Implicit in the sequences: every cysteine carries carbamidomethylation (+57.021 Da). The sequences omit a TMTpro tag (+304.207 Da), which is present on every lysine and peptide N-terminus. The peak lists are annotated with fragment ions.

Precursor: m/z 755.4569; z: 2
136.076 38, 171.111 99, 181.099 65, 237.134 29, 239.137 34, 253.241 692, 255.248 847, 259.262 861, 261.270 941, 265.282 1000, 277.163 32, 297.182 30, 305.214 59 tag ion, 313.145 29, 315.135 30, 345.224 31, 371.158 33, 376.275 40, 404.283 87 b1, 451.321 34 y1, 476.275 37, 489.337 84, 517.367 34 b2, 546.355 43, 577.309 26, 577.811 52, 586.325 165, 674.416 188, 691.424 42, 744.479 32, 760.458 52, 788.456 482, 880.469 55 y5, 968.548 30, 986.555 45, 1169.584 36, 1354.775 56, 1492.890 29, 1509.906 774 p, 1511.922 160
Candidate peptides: {"VLLGDEQK": "50%", "VLLNAEDK": "10%"}
Observed mass: 1508.899 Da

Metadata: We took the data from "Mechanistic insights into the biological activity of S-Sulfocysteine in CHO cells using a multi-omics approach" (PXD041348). In terms of species, the sample is from Cricetulus griseus. Sample conditions: run type: fraction series; strain: CHO-K1 GS; material: cells; extract: tryptic peptides, high pH reversed-phase fraction; fraction: fraction 3. The digesting enzyme was trypsin. Analysis was carried out on timsTOF Pro.